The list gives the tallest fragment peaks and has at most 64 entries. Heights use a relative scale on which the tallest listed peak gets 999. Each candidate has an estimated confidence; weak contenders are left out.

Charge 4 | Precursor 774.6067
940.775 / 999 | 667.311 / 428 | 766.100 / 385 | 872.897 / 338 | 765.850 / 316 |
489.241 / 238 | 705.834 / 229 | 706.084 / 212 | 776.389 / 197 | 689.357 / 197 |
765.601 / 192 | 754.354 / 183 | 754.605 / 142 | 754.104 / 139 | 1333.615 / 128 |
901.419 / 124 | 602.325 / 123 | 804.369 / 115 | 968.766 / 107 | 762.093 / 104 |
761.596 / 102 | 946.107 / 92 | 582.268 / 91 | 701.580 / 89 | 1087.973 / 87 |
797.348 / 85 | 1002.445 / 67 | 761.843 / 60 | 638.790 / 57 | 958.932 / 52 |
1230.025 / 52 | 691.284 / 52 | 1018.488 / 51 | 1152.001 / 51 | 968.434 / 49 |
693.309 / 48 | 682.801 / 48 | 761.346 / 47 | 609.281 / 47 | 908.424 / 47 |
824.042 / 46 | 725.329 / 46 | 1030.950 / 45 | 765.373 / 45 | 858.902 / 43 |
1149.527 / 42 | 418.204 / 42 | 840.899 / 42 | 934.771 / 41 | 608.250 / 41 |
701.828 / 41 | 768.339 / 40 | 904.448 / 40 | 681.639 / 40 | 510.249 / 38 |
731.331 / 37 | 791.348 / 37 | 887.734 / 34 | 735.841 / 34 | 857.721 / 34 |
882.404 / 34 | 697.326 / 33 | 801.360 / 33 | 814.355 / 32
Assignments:
y3	418.204
y4	489.241
y5	602.325
b5-NH3	609.281
b12-H2O²⁺	638.790
y12²⁺	667.311
b13-NH3²⁺	682.801
y6	689.357
b19³⁺	693.309
y26⁴⁺	705.834
y26⁴⁺+i	706.084
b20³⁺	731.331
y13²⁺	735.841
y7	776.389
y14²⁺	801.360
b15-H2O²⁺	804.369
y23³⁺	824.042
b16-H2O²⁺	872.897
y16²⁺	901.419
y8	904.448
y25³⁺	908.424
y26³⁺	940.775
y17²⁺	958.932
y18²⁺	1002.445
y9	1018.488
b19-NH3²⁺	1030.950
b20-NH3²⁺	1087.973
y10	1149.527
b21-NH3²⁺	1152.001
y12	1333.615
Proposed sequence: QM(+15.99)PPRPPSGQSDSIMHPSMNQSSIAQDR
How sure: 0.95
Close rivals: none close
Bonds covered: 17 of 27
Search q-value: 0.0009
Protein: AT-rich interactive domain-containing protein 1A (Arid1a, A2BH40)
Neutral mass: 3094.398 Da
Residues the ladder does not order: Q1-M2, P4-R5, P6-Q10, S13-I14, P17-S18, Q26-R28

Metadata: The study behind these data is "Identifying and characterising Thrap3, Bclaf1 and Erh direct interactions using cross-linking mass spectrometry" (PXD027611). Taxonomy: Mus musculus. Sample details: strain: mouse embryonic stem cells; material: nuclear extract; treatment: DSSO cross-linking; extract: anti-ARID1A immunoprecipitation, high-pH reversed-phase fractionated. Proteins were subjected to digestion with trypsin. Run on Orbitrap Fusion Lumos, fragmented with CID.